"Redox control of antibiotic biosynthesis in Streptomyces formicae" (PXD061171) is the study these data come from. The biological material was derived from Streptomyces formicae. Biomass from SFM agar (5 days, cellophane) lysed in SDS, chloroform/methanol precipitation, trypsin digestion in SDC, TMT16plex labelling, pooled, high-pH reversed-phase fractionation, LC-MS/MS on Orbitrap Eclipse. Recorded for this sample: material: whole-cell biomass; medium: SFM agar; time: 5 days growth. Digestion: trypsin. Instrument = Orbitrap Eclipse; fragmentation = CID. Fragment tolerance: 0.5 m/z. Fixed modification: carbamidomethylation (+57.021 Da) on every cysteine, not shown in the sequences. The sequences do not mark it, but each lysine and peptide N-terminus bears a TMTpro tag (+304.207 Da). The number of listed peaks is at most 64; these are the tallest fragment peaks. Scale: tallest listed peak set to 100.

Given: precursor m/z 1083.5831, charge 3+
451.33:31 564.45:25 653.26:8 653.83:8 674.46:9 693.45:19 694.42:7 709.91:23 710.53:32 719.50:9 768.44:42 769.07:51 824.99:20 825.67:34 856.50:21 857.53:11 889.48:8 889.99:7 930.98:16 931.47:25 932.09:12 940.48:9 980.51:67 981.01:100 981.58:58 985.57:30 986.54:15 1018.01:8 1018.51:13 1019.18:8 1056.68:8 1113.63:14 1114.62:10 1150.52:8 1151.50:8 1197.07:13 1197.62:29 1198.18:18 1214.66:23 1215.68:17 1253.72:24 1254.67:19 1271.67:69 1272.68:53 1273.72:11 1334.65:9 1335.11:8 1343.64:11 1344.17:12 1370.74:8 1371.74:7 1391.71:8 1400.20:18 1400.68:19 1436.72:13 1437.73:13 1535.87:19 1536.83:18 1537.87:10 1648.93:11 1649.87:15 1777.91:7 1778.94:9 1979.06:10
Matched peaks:
m/z 451.33: y1
m/z 564.45: y2
m/z 693.45: y3
m/z 856.50: y4
m/z 985.57: y5
m/z 1113.63: y6
m/z 1214.66: y7
m/z 1271.67: y8
m/z 1370.74: y9
m/z 1437.73: y23++
m/z 674.46: b4
m/z 1151.50: b8
m/z 1436.72: b11
m/z 1535.87: b12
m/z 768.44: b12++
m/z 1648.93: b13
m/z 824.99: b13++
m/z 1777.91: b14
m/z 889.48: b14++
m/z 940.48: b15++
m/z 1018.51: b17++
m/z 1197.07: b20++
m/z 1343.64: b22++
m/z 1400.20: b23++
m/z 1253.72: y8-H2O
m/z 930.98: b15-H2O++
m/z 981.01: b16-H2O++
m/z 1334.65: b22-H2O++ or b22-NH3++
m/z 694.42: y3 isotope
m/z 986.54: y5 isotope
m/z 1114.62: y6 isotope
m/z 1215.68: y7 isotope
m/z 1272.68: y8 isotope
m/z 1371.74: y9 isotope
m/z 1536.83: b12 isotope
m/z 1778.94: b14 isotope
Leading candidate: AAQVGCM(ox)LATLVIETVGTQEYELK
Probability: 99%
PTMs: oxidation on M7
Monoisotopic mass: 3247.7329 Da
Cleavages seen: 16 of 23
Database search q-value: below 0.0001
Organism: Streptomyces formicae
Measured neutral mass: 3247.727 Da
Residues the ladder does not order: A2-V4, G5-L8, A9-L11